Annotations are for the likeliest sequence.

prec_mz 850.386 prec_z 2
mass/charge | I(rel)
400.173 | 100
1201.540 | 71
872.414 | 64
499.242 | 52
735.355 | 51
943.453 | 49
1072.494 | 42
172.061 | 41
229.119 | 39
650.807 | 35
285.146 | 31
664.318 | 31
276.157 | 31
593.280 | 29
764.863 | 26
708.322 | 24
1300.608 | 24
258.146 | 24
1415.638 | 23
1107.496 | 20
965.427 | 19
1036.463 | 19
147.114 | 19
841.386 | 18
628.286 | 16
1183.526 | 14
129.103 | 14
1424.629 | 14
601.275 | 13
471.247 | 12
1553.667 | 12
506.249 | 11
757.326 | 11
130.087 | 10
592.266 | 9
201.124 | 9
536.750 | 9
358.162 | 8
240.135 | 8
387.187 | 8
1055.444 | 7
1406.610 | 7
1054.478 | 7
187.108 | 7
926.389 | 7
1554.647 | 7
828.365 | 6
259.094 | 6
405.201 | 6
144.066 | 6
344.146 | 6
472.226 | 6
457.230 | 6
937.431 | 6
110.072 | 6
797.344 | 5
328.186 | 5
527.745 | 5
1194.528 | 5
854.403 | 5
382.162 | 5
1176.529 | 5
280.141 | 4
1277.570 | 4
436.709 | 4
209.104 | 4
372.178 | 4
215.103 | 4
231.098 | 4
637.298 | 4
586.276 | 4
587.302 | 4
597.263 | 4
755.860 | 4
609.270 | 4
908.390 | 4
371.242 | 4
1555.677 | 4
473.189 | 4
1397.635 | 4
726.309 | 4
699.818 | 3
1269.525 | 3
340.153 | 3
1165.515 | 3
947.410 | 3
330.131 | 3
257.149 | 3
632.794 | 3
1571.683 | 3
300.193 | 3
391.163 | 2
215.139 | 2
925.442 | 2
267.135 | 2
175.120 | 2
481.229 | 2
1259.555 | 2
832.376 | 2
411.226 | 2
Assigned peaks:
* 147.114 = y1
* 276.157 = y2
* 405.201 = y3
* 506.249 = y4
* 593.280 = y5
* 664.318 = y6
* 735.355 = y7
* 872.414 = y8
* 436.709 = y8++
* 943.453 = y9
* 472.226 = y9++
* 1072.494 = y10
* 536.750 = y10++
* 1201.540 = y11
* 601.275 = y11++
* 1300.608 = y12
* 650.807 = y12++
* 1415.638 = y13
* 708.322 = y13++
* 764.863 = y14++
* 172.061 = b1
* 285.146 = b2
* 400.173 = b3
* 499.242 = b4
* 628.286 = b5
* 757.326 = b6
* 828.365 = b7
* 965.427 = b8
* 1036.463 = b9
* 1107.496 = b10
* 1194.528 = b11
* 1424.629 = b13
* 1553.667 = b14
* 129.103 = y1-H2O
* 130.087 = y1-NH3
* 258.146 = y2-H2O
* 387.187 = y3-H2O
* 854.403 = y8-H2O
* 925.442 = y9-H2O
* 1054.478 = y10-H2O
* 527.745 = y10-H2O++
* 1183.526 = y11-H2O
* 592.266 = y11-H2O++
* 1397.635 = y13-H2O
* 755.860 = y14-H2O++
* 267.135 = b2-H2O
* 382.162 = b3-H2O
* 481.229 = b4-H2O
* 947.410 = b8-H2O
* 1176.529 = b11-H2O
* 1277.570 = b12-H2O
* 1406.610 = b13-H2O
* 144.066 = a1
* 257.149 = a2
* 372.178 = a3
* 471.247 = a4
* 937.431 = a8
* 841.386 = p-H2O++
* 187.108 = internal DV-CO
* 201.124 = internal LD-CO
* 209.104 = internal AH
* 215.103 = internal DV
* 229.119 = internal LD
* 231.098 = internal TE
* 259.094 = internal EE
* 280.141 = internal AHA
* 328.186 = internal LDV
* 330.131 = internal EEA
* 340.153 = internal VEE-H2O
* 344.146 = internal DVE
* 358.162 = internal VEE
* 457.230 = internal LDVE
* 473.189 = internal DVEE
* 110.072 = H immonium
Peptide candidates:
1. [Acetyl]-ELDVEEAHAASTEEK (99%)
Formula: C70H110N18O31
Residues whose order the peaks leave open: none

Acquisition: This one is from Homo sapiens. Enzyme: trypsin. Note that fragmentation was by HCD.